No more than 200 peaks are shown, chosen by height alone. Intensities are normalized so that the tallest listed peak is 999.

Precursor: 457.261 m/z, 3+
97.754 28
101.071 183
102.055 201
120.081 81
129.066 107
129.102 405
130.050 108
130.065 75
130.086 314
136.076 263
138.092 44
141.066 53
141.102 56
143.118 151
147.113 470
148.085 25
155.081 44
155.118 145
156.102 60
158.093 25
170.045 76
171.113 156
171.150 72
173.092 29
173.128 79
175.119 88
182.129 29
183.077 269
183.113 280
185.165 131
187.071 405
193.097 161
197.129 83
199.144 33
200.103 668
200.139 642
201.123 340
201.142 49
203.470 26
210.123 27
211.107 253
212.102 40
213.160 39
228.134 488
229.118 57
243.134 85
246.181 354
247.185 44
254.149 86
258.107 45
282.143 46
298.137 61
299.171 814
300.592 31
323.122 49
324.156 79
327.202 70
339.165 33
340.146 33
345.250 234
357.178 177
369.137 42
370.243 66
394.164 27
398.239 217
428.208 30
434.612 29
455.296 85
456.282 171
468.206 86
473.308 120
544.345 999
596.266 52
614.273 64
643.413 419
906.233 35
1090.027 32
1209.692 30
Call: NLEAGEIVAQVVK (confidence 0.99)
Share of listed intensity explained: 73%; Taxon: Priestia megaterium; Precursor neutral mass: 1368.761 Da; Order not shown by the fragments: N1-L2, A4-E6
Ion assignments:
- 147.11: y(1)
- 246.18: y(2)
- 345.25: y(3)
- 173.13: y(3)++
- 473.31: y(4)
- 544.35: y(5)
- 643.41: y(6)
- 228.13: b(2)
- 357.18: b(3)
- 614.27: b(6)
- 129.10: y(1)-H2O
- 130.09: y(1)-NH3
- 455.30: y(4)-H2O
- 370.24: y(7)-NH3++
- 210.12: b(2)-H2O
- 211.11: b(2)-NH3
- 339.17: b(3)-H2O
- 468.21: b(5)-NH3
- 596.27: b(6)-H2O
- 200.14: a(2)
- 129.07: AG internal
- 143.12: VA-CO internal
- 171.11: VA internal
- 171.15: VV-CO internal
- 185.17: IV-CO internal
- 187.07: GE internal
- 199.14: VV internal
- 200.10: AQ internal
- 213.16: IV internal
- 243.13: LE internal
- 258.11: EAG internal
- 299.17: VAQ internal
- 327.20: QVV internal
- 398.24: VAQV internal
- 101.07: imm(Q)
- 102.06: imm(E)
- 201.14: a(2) isotope
- 247.19: y(2) isotope

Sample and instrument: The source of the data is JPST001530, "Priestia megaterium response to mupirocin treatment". Sample source (organism): Priestia megaterium NBRC 15308 = ATCC 14581. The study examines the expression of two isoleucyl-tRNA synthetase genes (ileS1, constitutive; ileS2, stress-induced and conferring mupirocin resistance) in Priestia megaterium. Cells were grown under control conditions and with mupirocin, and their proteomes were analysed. The enzyme used for digestion was trypsin. Instrument of acquisition: Q Exactive.